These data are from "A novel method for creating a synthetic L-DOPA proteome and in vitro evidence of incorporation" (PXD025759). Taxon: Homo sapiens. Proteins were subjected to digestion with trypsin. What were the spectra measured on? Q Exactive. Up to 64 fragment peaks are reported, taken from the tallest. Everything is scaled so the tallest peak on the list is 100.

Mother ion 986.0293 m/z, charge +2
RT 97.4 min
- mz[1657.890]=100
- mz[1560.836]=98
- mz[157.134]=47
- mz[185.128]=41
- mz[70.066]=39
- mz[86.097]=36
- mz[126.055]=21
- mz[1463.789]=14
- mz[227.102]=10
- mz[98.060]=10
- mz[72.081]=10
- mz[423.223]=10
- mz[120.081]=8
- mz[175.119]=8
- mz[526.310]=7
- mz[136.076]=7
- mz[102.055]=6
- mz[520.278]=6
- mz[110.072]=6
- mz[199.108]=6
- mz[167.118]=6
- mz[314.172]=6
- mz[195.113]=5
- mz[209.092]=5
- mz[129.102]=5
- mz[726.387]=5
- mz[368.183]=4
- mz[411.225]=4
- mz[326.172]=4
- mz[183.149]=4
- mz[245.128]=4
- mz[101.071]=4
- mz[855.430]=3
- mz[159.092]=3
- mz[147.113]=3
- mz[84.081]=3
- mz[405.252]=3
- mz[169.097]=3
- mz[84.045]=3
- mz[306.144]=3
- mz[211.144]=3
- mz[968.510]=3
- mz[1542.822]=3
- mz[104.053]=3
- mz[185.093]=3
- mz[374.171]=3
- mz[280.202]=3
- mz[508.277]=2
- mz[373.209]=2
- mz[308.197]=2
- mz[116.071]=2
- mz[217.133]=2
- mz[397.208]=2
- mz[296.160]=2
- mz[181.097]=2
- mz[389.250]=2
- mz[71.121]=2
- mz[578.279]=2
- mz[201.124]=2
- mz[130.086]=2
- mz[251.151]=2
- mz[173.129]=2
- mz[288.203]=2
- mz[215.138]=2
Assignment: AIEPPPLDAVIEAEHTLR
Match confidence: 99%
Modified residues: none | Formula: C88H143N23O28 | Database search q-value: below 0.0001 | Protein match: ATP-dependent RNA helicase A (DHX9, Q08211) | Stretches of unproven order: A1-I2, P6-V10, A13-E14
Fragment assignments:
* 175.12 = y1
* 288.20 = y2
* 389.25 = y3
* 526.31 = y4
* 726.39 = y6
* 855.43 = y7
* 968.51 = y8
* 1463.79 = y13
* 1560.84 = y14
* 1657.89 = y15
* 185.13 = b2
* 314.17 = b3
* 411.23 = b4
* 508.28 = b5
* 1542.82 = y14-H2O
* 167.12 = b2-H2O
* 296.16 = b3-H2O
* 157.13 = a2
* 183.15 = internal PL-CO
* 195.11 = internal PP
* 199.11 = internal EP-CO
* 209.09 = internal EP-H2O
* 211.14 = internal PL
* 215.14 = internal TL
* 227.10 = internal EP
* 308.20 = internal PPL
* 326.17 = internal PLD
* 397.21 = internal PLDA
* 405.25 = internal PPPL
* 423.22 = internal PPLD
* 520.28 = internal PPPLD
* 70.07 = P immonium
* 72.08 = V immonium
* 84.05 = E-H2O immonium
* 86.10 = L/I immonium
* 102.06 = E immonium
* 110.07 = H immonium